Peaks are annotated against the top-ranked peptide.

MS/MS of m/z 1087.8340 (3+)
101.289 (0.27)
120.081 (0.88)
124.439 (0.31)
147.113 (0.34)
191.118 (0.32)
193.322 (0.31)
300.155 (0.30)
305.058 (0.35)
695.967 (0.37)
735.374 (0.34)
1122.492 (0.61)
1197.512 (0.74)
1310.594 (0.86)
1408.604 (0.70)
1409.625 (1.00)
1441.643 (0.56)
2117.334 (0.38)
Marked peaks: immonium F = 120.081, y1 = 147.113, a2 = 191.118, int IGE = 300.155, y6 = 735.374, y9 = 1122.492, b11 = 1197.512, b12 = 1310.594, y13 = 1408.604, b13 = 1441.643
Candidate peptides:
1. AFNEDPDTHAVIMIGEIGGTAEEEAAEW[Dioxidation]VK | doubtful
Observed mass: 3260.480 Da

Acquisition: Origin (species): Bacillus subtilis subsp. subtilis str. 168. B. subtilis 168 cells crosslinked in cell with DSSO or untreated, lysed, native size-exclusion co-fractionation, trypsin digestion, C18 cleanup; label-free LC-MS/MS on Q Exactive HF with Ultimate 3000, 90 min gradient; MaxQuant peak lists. Digestion of the proteins employed trypsin.